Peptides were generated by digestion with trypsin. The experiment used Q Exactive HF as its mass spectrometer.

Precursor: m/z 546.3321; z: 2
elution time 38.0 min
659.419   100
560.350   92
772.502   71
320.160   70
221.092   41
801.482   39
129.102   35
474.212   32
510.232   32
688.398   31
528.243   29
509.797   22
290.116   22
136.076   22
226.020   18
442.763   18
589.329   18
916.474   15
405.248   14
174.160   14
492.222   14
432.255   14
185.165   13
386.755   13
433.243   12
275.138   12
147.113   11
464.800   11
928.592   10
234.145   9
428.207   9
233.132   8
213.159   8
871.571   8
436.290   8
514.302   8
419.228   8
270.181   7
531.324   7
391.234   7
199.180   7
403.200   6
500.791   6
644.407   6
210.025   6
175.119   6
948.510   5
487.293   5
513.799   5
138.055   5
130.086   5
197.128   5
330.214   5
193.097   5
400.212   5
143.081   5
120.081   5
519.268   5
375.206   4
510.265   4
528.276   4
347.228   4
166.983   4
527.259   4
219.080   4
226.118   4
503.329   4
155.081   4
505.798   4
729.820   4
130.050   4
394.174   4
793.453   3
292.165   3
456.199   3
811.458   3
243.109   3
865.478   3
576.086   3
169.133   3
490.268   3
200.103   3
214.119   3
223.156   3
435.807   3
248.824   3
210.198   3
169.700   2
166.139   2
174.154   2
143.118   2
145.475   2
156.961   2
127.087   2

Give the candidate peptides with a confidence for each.
YGVIVGSIRK
Posterior probability: 0.99
Close rivals: none in contention

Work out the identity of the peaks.
y1-H2O = 129.10; y1-NH3 = 130.09; Y immonium = 136.08; y1 = 147.11; internal VI-CO = 185.17; a2 = 193.10; internal VI = 213.16; b2 = 221.09; internal GVI = 270.18; a3 = 292.17; b3 = 320.16; y6²⁺ = 330.21; y7²⁺ = 386.76; a4 = 405.25; b4 = 433.24; y8²⁺ = 436.29; y9²⁺ = 464.80; y4 = 503.33; b5-H2O = 514.30; y5 = 560.35; b6 = 589.33; y6 = 659.42; y7 = 772.50; y8 = 871.57; y9 = 928.59

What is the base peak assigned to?
That peak, m/z 659.419, is y6: the last 6 residues (VGSIRK), charge 1+.

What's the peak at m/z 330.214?
mz=330.214; ion=y6²⁺; description=the last 6 residues (VGSIRK), charge 2+

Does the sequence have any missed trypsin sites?
1, C-terminal to R9.